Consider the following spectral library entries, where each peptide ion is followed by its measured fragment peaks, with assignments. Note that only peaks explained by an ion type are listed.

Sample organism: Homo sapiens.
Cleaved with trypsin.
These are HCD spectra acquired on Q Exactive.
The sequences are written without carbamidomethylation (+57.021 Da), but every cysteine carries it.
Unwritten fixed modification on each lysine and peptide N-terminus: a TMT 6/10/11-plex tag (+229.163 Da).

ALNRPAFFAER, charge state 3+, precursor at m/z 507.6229
<pre>
[837.427,100] (y7)
[175.119,90] (y1)
[669.337,42] (y5)
[414.292,41] (b2)
[667.411,38] (b4-NH3)
[573.836,38] (b8^2)
[120.081,37] (imm(F))
[522.268,35] (y4)
[301.208,33] (b1)
[740.374,29] (y6)
[342.722,28] (b4^2)
[609.355,28] (b9^2)
[500.302,27] (b7^2)
[528.336,27] (b3)
[230.170,24] (cleaved tag)
[673.875,22] (b10^2)
[112.087,17] (imm(R-NH3))
[158.092,17] (y1-NH3)
[169.097,15] (internal-PA)
[382.735,14] (b5-NH3^2)
[835.500,14] (b6-NH3)
[316.166,14] (internal-PAF)
[375.199,13] (y3)
[610.831,12] (y10^2)
</pre>
Probability: 0.99

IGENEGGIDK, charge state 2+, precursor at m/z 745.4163
<pre>
[230.170,100] (cleaved tag)
[376.277,44] (y1)
[1114.563,21] (b9)
[1147.585,19] (y9)
[701.401,18] (y5-NH3)
[718.433,16] (y5)
[315.260,13] (a1)
[343.255,13] (b1)
[772.407,13] (b5)
[529.320,11] (b3)
[643.363,10] (b4)
[491.305,9] (y2)
[886.452,9] (b7)
</pre>
Probability: 0.99

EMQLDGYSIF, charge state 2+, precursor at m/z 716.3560
<pre>
[618.314,100] (b3)
[846.426,77] (b5)
[903.447,74] (b6)
[136.076,60] (imm(Y))
[230.170,42] (cleaved tag)
[1135.532,41] (b8-H2O)
[490.255,36] (b2)
[731.399,31] (b4)
[173.128,29] (internal-SI-CO)
[1038.515,22] (a7)
[359.214,21] (b1)
[590.319,18] (a3)
[120.081,15] (imm(F))
[1066.510,15] (b7)
[166.086,12] (y1)
[703.403,9] (a4)
[1153.542,7] (b8)
[201.123,7] (internal-SI)
[279.170,7] (y2)
[462.261,7] (a2)
</pre>
Probability: 0.99

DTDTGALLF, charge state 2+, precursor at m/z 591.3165
<pre>
[790.380,100] (b6)
[719.342,54] (b5)
[762.385,36] (a6)
[903.464,23] (b7)
[561.273,16] (b3)
[875.469,11] (a7)
[230.170,8] (cleaved tag)
[120.081,8] (imm(F))
[166.086,8] (y1)
[279.170,7] (y2)
[662.321,5] (b4)
[345.197,4] (b1)
[701.332,4] (b5-H2O)
[446.246,2] (b2)
[772.368,2] (b6-H2O)
[691.348,2] (a5)
[644.310,2] (b4-H2O)
</pre>
Probability: 0.99